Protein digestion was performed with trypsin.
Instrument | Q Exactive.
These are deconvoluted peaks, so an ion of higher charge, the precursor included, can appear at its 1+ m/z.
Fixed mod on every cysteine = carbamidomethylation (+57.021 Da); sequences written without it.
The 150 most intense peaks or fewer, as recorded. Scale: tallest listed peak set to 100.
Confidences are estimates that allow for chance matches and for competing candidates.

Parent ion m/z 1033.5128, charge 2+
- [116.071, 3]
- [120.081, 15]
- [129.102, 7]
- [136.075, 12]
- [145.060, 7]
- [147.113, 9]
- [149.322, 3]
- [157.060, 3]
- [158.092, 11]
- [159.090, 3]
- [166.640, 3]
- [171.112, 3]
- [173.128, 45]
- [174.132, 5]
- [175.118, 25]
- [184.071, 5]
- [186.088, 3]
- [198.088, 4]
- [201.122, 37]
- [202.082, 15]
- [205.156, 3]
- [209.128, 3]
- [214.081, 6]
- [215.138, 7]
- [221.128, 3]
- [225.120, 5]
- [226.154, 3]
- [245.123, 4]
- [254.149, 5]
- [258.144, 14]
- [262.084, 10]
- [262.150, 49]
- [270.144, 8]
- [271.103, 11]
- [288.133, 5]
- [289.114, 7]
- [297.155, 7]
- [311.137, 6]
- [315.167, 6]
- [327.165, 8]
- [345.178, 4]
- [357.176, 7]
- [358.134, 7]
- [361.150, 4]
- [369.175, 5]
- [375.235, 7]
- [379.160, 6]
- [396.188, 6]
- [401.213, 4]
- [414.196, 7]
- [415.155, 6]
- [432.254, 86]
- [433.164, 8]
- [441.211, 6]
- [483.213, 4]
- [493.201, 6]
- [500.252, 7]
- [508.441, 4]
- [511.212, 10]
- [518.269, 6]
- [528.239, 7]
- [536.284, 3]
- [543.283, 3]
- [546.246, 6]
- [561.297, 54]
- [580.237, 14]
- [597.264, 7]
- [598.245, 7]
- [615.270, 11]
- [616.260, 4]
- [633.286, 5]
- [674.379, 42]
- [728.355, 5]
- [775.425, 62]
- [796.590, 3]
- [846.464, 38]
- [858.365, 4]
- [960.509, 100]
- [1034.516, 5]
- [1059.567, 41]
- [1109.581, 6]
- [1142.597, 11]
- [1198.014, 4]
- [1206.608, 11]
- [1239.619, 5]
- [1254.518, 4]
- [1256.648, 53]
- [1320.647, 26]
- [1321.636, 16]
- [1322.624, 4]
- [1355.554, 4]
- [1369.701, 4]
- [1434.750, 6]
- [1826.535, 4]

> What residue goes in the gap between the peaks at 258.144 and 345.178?
The gap is 87.034, which matches serine (S), residue mass 87.032.

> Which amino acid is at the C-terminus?
It is arginine (R).

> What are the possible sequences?
#1 SLGSSNSINM(+15.99)VNATLEGLSR (0.99)

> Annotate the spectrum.
GS internal	145.060
y1-NH3	158.092
LG internal	171.112
a2	173.128
a2 isotope	174.132
y1	175.118
SN-H2O internal	184.071
NA internal	186.088
b2	201.122
SN internal	202.082
TL internal	215.138
y2-NH3	245.123
b3	258.144
NM(+15.99) internal	262.084
y2	262.150
SSN-H2O internal	271.103
SSN internal	289.114
NSI-H2O internal	297.155
NSI internal	315.167
b4-H2O	327.165
b4	345.178
NM(+15.99)V internal	361.150
y3	375.235
b5-H2O	414.196
y4	432.254
b6-H2O	528.239
y5-H2O	543.283
b6	546.246
y5	561.297
b7-H2O	615.270
b7-NH3	616.260
b7	633.286
y6	674.379
b8-H2O	728.355
y7	775.425
y8	846.464
y9	960.509
y10	1059.567
y11	1206.608
y12-CH4SO	1256.648
y12	1320.647

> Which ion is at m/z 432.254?
At m/z 432.254: y4, corresponding to the last 4 residues (GLSR), charge 1+.

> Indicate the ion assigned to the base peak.
What appears at m/z 960.509 is y9, namely the last 9 residues (NATLEGLSR), charge 1+.